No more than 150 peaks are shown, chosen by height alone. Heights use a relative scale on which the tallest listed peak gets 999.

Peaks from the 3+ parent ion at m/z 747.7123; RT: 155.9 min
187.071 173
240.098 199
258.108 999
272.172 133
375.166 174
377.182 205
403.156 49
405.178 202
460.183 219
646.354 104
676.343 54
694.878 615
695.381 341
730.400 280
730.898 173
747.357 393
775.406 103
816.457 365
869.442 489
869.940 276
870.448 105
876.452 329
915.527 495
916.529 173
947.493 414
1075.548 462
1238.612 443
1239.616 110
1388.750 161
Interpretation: ADAFVYDAPYNVVAVDKAGAGK
Confidence in the match: probable, 90%
Mods: none
Chemical formula: C102H153N25O32
Mass error: +1.7 ppm
Protein: Amino acid ABC transporter, periplasmic amino acid-binding protein (PP_5024, Q88D05)
Identified fragments:
mz,ion
187.071,b2
240.098,b3-H2O
258.108,b3
375.166,internal PYN
377.182,a4
405.178,b4
646.354,y7
694.878,y14 2+
695.381,y14 2+ 13C
730.400,y15 2+
730.898,y15 2+ 13C
816.457,y9
869.442,y17 2+
869.940,y17 2+ 13C
870.448,y17 2+ 13C2
915.527,y10
916.529,y10 13C
1388.750,y14

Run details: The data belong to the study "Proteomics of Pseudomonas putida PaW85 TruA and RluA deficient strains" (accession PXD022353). Material from Pseudomonas putida KT2440 was analysed. Proteins were subjected to digestion with trypsin. Acquired on LTQ Orbitrap XL.